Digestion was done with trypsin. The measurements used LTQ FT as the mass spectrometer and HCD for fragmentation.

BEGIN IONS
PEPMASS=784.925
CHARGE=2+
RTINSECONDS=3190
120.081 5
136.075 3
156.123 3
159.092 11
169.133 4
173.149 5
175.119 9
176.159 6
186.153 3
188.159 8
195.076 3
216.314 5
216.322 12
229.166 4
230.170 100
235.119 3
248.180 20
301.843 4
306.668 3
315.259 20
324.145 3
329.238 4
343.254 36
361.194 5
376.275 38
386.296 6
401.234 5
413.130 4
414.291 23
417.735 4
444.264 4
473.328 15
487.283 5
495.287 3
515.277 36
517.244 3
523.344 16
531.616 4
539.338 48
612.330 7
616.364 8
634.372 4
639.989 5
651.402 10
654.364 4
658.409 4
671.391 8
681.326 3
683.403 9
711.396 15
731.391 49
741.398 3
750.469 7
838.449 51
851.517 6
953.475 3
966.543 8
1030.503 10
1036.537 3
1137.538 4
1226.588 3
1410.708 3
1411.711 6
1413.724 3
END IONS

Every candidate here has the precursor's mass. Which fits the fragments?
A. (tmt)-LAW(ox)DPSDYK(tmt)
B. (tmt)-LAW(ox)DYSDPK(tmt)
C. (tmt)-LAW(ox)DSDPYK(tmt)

A: (tmt)-LAW(ox)DPSDYK(tmt). The b and y ion matches total 12 for A, 9 for B and 10 for C.

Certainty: 90%
Matched peaks: Imm-Y = 136.075 | Imm-W = 159.092 | cleaved tag = 230.170 | a1 = 315.259 | b1 = 343.254 | y1 = 376.275 | a2 = 386.296 | b2 = 414.291 | y2 = 539.338 | b3 = 616.364 | y3 = 654.364 | b4 = 731.391 | y4 = 741.398 | y5 = 838.449 | y6 = 953.475 | b7 = 1030.503 | y7-H2O = 1137.538 | y8 = 1226.588